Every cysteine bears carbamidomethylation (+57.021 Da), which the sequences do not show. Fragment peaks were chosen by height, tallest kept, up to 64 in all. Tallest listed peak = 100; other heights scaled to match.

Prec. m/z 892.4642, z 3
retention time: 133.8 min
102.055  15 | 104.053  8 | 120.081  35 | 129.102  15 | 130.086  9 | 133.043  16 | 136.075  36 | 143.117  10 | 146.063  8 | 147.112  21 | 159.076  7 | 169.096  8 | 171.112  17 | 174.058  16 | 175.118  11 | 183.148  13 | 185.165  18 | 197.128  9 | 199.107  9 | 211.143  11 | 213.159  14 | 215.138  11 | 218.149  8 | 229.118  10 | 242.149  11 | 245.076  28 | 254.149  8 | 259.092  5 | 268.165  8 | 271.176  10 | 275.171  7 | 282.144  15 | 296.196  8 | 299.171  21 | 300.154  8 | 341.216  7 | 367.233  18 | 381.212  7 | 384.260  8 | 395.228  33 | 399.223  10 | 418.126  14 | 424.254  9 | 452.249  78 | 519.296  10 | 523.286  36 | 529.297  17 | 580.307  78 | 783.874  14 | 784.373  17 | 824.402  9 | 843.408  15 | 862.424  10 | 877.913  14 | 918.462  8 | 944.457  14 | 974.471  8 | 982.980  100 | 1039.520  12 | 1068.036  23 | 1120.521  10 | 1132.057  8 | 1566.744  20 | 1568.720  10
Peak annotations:
| m/z | ion |
|---|---|
| 147.112 | y1 +K |
| 1566.744 | y14 |
| 783.874 | y14^2+ |
| 877.913 | y16^2+ +ST |
| 982.980 | y18^2+ +PI |
| 1039.520 | y19^2+ +L |
| 1068.036 | y20^2+ +G |
| 1132.057 | y22^2+ +GA |
| 299.171 | b3 +QAV |
| 129.102 | y1-H2O |
| 130.086 | y1-NH3 |
| 862.424 | y8-H2O |
| 974.471 | y18-NH3^2+ |
| 282.144 | b3-NH3 |
| 395.228 | b4-NH3 |
| 452.249 | b5-NH3 |
| 523.286 | b6-NH3 |
| 580.307 | b7-NH3 |
| 271.176 | a3 |
| 143.117 | AV-CO internal |
| 159.076 | AS internal |
| 171.112 | AV internal |
| 183.148 | LP-CO internal |
| 185.165 | VL-CO internal |
| 197.128 | TI-H2O internal |
| 199.107 | TP internal |
| 211.143 | LP internal |
| 213.159 | VL internal |
| 215.138 | TI internal |
| 242.149 | LGA internal |
| 268.165 | GLP internal |
| 341.216 | AVLG internal |
| 399.223 | PIST internal |
| 104.053 | imm. M |
| 133.043 | imm. C(cam) |
| 784.373 | y14^2+ isotope |
Suggested sequence: QAVLGAGLPISTPCTTINKVCASGMK at M+1
Est. probability: 0.90
PTMs: only the fixed ones | Molecular formula: C113H196N32O36S3 | Source protein: Acetyl-CoA acetyltransferase, mitochondrial (ACAT1, P24752) | Species: Homo sapiens | Measured neutral mass: 2674.371 Da (M+1 peak)

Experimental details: Sample source (organism): Homo sapiens. Experimental condition: method: strong cation exchange fractionation; extract: strong cation exchange peptide fraction; fraction: SCX fraction 3. Cleavage enzyme: trypsin. The peptide ions were fragmented by HCD.